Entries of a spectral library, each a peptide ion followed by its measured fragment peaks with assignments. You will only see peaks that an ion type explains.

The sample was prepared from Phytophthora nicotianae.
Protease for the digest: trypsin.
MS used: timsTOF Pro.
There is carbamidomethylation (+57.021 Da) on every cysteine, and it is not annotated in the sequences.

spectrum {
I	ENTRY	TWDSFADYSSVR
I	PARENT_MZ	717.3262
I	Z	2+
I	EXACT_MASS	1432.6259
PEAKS
MZ=260.1400|INT=11 (a2); MZ=288.1390|INT=7 (b2); MZ=403.1630|INT=9 (b3); MZ=448.2570|INT=8 (y4); MZ=472.1850|INT=5 (b4-H2O)
MZ=490.1950|INT=9 (b4); MZ=611.3160|INT=19 (y5); MZ=619.2590|INT=9 (b5-H2O); MZ=637.2690|INT=5 (b5); MZ=726.3460|INT=32 (y6)
MZ=797.3830|INT=63 (y7); MZ=944.4520|INT=36 (y8); MZ=1031.4840|INT=47 (y9); MZ=1128.5070|INT=3 (y10-H2O); MZ=1146.5100|INT=100 (y10)
MZ=1315.5630|INT=8 (y11-NH3); MZ=1433.6440|INT=74 (p)
}
Assignment confidence: 0.99

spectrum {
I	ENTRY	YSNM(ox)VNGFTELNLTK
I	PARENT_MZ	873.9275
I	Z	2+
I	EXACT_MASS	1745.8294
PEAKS
MZ=475.2850|INT=1 (y4); MZ=512.1890|INT=5 (b4); MZ=611.2510|INT=3 (b5); MZ=717.4200|INT=3 (y6); MZ=725.2960|INT=3 (b6)
MZ=818.4630|INT=2 (y7); MZ=912.3610|INT=1 (b8-NH3); MZ=929.3880|INT=3 (b8); MZ=965.5350|INT=2 (y8); MZ=1022.5500|INT=5 (y9)
MZ=1030.4310|INT=1 (b9); MZ=1136.6021|INT=8 (y10); MZ=1235.6700|INT=2 (y11); MZ=1746.8440|INT=100 (p)
}
Assignment confidence: 0.99

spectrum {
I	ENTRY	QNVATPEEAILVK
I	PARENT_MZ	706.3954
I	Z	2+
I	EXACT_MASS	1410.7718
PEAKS
MZ=243.1100|INT=4 (b2); MZ=359.2680|INT=7 (y3); MZ=396.1890|INT=11 (b4-NH3); MZ=413.2080|INT=12 (b4); MZ=427.1880|INT=5 (PEEA internal)
MZ=443.2130|INT=4 (EEAI internal); MZ=449.7660|INT=6 (y8^2); MZ=496.2440|INT=5 (b5-H2O); MZ=497.2380|INT=15 (b5-NH3); MZ=514.2750|INT=12 (b5)
MZ=526.8070|INT=3 (y10-H2O^2); MZ=540.2690|INT=9 (PEEAI internal); MZ=576.8410|INT=5 (y11-NH3^2); MZ=653.3580|INT=12 (PEEAIL internal); MZ=672.4330|INT=3 (y6)
MZ=697.8900|INT=27 (p-NH3^2); MZ=722.3510|INT=3 (b7-H2O); MZ=880.5160|INT=6 (y8-H2O); MZ=898.5340|INT=89 (y8); MZ=923.4180|INT=5 (b9-NH3)
MZ=999.5820|INT=82 (y9); MZ=1035.5270|INT=5 (b10-H2O); MZ=1053.5990|INT=4 (y10-NH3); MZ=1070.6090|INT=100 (y10); MZ=1169.6990|INT=26 (y11)
MZ=1265.6760|INT=3 (b12)
}
Assignment confidence: 0.99

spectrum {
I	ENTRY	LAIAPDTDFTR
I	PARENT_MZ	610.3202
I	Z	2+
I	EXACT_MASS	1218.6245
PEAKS
MZ=298.2100|INT=5 (b3); MZ=538.2540|INT=3 (y4); MZ=639.3000|INT=16 (y5); MZ=737.3120|INT=2 (y6-NH3); MZ=754.3440|INT=3 (y6)
MZ=834.3670|INT=4 (y7-NH3); MZ=851.3910|INT=100 (y7); MZ=922.4210|INT=83 (y8); MZ=1035.5100|INT=11 (y9)
}
Assignment confidence: 0.99